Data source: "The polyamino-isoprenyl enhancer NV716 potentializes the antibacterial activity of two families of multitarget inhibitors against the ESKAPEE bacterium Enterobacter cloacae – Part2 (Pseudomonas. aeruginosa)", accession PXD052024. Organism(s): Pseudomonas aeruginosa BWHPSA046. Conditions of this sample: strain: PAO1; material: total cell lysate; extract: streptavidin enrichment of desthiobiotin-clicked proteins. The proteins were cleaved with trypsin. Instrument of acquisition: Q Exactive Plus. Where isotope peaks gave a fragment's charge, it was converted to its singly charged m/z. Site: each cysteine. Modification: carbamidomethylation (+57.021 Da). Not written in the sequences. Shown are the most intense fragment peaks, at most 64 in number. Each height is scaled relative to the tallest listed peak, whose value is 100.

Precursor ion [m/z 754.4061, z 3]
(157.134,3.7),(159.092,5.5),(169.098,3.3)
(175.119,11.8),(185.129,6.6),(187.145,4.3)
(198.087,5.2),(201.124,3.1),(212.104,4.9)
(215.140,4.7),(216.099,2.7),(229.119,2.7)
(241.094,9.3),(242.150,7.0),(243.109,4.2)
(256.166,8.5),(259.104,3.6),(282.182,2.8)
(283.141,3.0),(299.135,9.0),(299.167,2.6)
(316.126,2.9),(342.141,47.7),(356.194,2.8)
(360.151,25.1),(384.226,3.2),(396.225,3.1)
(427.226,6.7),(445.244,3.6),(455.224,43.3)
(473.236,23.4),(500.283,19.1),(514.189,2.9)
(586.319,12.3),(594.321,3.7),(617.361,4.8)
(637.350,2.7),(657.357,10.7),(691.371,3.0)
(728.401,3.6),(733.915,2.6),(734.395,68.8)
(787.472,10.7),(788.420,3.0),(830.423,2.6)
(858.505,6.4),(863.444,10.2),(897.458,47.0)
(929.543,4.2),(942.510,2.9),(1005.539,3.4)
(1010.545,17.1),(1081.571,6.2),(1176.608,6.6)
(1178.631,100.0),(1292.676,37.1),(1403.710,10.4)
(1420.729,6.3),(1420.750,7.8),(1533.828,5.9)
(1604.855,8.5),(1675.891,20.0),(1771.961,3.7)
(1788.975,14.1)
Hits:
#1 (+43.01)-SQTLIAALQNPALYPHPVER, probability 90%
Mods: carbamylation on the N-terminus
Chemical formula: C101H161N29O30
Calculated mass: 2260.1964 Da
Precursor mass error: +0.0 ppm
Observed mass: 2260.196 Da
Peak identities:
- 1178.631: y10
- 734.395: y6
- 342.141: b3-18
- 897.458: y7
- 455.224: b4-18
- 1292.676: y11
- 360.151: b3
- 473.236: b4
- 1675.891: y15
- 500.283: y4
- 1010.545: y8
- 1788.975: y16
- 586.319: b5
- 175.119: y1
- 657.357: b6
- 1403.710: y12-17
- 241.094: b2-18
- 256.166: internal-IAA
- 1604.855: y14
- 242.150: internal-LQ
- 185.129: internal-IA
- 1420.729: y12
- 1081.571: y9
- 1533.828: y13
- 212.104: internal-NP
- 215.140: internal-TL
- 187.145: internal-TL-28
- 243.109: internal-QN
- 157.134: internal-IA-28
- 1771.961: y16-17
- 259.104: b2
- 445.244: a4
- 169.098: internal-PA
- 384.226: internal-AALQ
- 201.124: internal-VE-28
- 396.225: internal-NPAL
- 283.141: internal-NPA
- 282.182: internal-PAL
- 356.194: internal-LQN
- 229.119: internal-VE